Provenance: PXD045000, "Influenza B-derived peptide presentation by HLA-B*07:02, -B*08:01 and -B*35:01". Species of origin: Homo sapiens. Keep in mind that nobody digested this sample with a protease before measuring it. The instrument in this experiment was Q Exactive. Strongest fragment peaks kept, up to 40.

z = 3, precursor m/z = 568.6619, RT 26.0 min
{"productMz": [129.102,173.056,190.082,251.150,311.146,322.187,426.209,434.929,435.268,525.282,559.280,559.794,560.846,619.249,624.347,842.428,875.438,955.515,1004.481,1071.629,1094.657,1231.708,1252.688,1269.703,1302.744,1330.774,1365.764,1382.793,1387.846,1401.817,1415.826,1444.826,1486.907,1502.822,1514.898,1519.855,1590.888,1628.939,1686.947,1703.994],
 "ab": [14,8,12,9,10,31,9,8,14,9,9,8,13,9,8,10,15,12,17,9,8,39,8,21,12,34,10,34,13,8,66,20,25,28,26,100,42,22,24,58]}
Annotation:
190.082	y(2)
426.209	y(4)
525.282	y(5)
624.347	y(6)
1269.703	y(11)
1382.793	y(12)
1519.855	y(13)
1590.888	y(14)
322.187	b(3)
435.268	b(4)
1415.826	b(12)
1514.898	b(13)
1628.939	b(14)
173.056	y(2)-NH3
1252.688	y(11)-NH3
1365.764	y(12)-NH3
1502.822	y(13)-NH3
1486.907	a(13)
251.150	internal-HL
Leading candidate: IAHLFKQNKVVHVNG
Conf.: confident, 99%
Formula: C78H126N24O19
Precursor error: +0.4 ppm
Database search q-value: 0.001
Order taken from the database: F5-K9